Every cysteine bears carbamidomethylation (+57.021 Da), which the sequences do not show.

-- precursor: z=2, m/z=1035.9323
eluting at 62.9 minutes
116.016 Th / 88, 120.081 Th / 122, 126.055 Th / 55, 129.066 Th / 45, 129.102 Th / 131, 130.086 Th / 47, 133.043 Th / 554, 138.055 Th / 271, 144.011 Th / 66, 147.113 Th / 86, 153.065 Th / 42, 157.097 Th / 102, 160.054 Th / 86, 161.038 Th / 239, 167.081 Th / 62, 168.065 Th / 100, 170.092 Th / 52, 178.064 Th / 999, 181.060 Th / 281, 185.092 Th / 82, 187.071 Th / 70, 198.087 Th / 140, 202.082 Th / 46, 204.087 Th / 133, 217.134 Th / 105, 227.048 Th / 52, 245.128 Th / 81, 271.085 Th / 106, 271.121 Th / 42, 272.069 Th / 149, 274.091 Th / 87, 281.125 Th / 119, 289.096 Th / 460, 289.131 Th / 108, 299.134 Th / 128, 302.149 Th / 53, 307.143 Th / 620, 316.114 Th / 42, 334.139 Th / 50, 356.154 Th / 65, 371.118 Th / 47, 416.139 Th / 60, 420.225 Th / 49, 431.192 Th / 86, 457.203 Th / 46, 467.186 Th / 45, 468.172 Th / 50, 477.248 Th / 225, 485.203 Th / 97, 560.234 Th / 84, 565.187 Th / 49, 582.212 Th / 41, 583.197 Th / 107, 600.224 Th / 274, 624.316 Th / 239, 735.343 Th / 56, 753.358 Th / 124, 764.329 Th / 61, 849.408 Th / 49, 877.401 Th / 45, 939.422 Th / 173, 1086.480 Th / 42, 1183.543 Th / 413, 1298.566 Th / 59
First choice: CQPSNGEDPFGEEFGICK
How sure: near certain
Calculated mass: 2069.8459 Da; From protein: Endothelial cell-specific molecule 1 (ESM1, Q9NQ30); Order not shown by the fragments: C1-Q2, P3-E7, G11-E12
Assignments: 120.081 -> immonium F, 129.102 -> y1-H2O, 130.086 -> y1-NH3, 133.043 -> a1, 147.113 -> y1, 157.097 -> internal PS-CO, 167.081 -> internal PS-H2O, 185.092 -> internal PS, 187.071 -> internal GE, 202.082 -> internal SN, 217.134 -> internal PF-CO, 245.128 -> internal PF, 271.085 -> b2-H2O, 272.069 -> b2-NH3, 281.125 -> internal PSN-H2O, 289.096 -> b2, 289.131 -> y2-H2O, 299.134 -> internal PSN, 302.149 -> internal PFG, 307.143 -> y2, 316.114 -> internal GEE, 334.139 -> internal FGE, 356.154 -> internal PSNG, 416.139 -> internal NGED, 420.225 -> y3, 431.192 -> internal PFGE, 477.248 -> y4, 560.234 -> internal PFGEE, 600.224 -> internal PSNGED, 624.316 -> y5, 735.343 -> y6-H2O, 753.358 -> y6, 939.422 -> y8, 1086.480 -> y9, 1183.543 -> y10, 1298.566 -> y11

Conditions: Species sampled: Homo sapiens. The study builds an MRM assay for cytokines and chemokines secreted by primary human umbilical vein endothelial cells. This dataset holds the shotgun secretome profiles of untreated cells: three biological replicates, each measured twice. Experimental condition: strain: HUVEC (primary human umbilical vein endothelial cells); treatment: untreated; method: shotgun LC-MS/MS, Q Exactive. The sample was digested using trypsin. The fragmentation method was HCD.